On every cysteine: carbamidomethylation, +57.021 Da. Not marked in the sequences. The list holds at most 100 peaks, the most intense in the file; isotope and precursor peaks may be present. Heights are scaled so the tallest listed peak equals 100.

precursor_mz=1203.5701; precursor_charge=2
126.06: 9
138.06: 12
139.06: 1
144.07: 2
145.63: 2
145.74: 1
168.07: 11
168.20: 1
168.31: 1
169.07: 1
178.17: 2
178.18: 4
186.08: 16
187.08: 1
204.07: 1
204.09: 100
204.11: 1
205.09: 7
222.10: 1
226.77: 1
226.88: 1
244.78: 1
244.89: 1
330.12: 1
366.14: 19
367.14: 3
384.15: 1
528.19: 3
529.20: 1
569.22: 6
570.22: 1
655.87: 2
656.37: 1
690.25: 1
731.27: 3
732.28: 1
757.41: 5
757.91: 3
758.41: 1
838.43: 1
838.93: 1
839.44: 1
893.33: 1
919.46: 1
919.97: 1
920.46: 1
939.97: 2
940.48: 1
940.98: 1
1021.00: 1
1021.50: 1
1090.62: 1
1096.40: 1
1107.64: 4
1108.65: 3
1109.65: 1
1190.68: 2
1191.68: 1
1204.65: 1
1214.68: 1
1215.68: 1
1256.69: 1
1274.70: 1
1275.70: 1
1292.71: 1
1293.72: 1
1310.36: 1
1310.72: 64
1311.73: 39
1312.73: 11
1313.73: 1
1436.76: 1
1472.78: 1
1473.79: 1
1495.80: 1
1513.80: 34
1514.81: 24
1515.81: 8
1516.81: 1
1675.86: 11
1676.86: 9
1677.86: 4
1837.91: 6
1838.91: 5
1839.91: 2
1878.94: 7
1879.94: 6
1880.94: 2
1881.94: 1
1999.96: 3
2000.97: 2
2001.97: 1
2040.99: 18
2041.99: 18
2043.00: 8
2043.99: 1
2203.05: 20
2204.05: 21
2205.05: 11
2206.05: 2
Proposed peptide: unidentified
Measured neutral mass: 2405.126 Da

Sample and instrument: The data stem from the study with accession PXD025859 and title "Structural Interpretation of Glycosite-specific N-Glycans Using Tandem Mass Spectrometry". The study develops StrucGP, an algorithm for interpreting site-specific N-glycan structures on intact glycopeptides from tandem mass spectra. Intact glycopeptides from mouse brain, Drosophila cells and a mixture of four standard glycoproteins were analysed, using different combinations of desalting and enrichment columns and exoglycosidase digestions (sialidase, fucosidase, hexosaminidase, galactosidase) to validate the structure assignments. Sample conditions: organism: Mus musculus; material: brain; treatment: fucosidase. Protease: trypsin. The peptide ions were fragmented by HCD; the mass spectrometer was Orbitrap Fusion Lumos.